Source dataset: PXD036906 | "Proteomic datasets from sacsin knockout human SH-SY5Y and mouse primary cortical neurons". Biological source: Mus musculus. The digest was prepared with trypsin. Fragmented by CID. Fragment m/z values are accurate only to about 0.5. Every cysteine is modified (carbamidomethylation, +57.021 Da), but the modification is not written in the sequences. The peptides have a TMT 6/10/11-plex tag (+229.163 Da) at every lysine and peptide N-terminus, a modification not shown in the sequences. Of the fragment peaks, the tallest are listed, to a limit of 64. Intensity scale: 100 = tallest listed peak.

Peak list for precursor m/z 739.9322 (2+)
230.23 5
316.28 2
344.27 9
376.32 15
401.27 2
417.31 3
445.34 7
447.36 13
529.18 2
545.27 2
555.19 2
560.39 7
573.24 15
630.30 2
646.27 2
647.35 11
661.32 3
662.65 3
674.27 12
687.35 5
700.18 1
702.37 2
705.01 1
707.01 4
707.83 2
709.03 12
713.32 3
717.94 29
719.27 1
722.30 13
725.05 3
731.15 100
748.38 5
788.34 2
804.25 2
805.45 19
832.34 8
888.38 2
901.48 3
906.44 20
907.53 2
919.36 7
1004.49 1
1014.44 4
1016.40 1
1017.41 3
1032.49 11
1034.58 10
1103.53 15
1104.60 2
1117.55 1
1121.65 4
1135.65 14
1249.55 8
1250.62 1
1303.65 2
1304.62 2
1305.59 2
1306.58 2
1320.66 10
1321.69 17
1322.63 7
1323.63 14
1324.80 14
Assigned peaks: y1 at 376.32; y2 at 447.36; y3 at 560.39; y4 at 647.35; y5 at 748.38; y6 at 805.45; y7 at 906.44; y8 at 1034.58; y9 at 1135.65; b1 at 344.27; b2 at 445.34; b3 at 573.24; b4 at 674.27; b6 at 832.34; b7 at 919.36; b8 at 1032.49; b9 at 1103.53; y4-NH3 at 630.30; y9-H2O at 1117.55; b5-H2O at 713.32; b7-H2O at 901.48; b8-H2O at 1014.44; a2 at 417.31; a3 at 545.27; a4 at 646.27; p-H2O++ at 731.15; y7 isotope at 907.53; b9 isotope at 1104.60
Peptide call: NTQTGTSLAK (0.99)
PTMs: only the fixed ones
Calculated mass: 1477.8506 Da
Mass error: -0.5 ppm
Matched intensity: 63%
Bond coverage: 9 of 9
Protein's organism: Mus musculus
Stretches of unproven order: none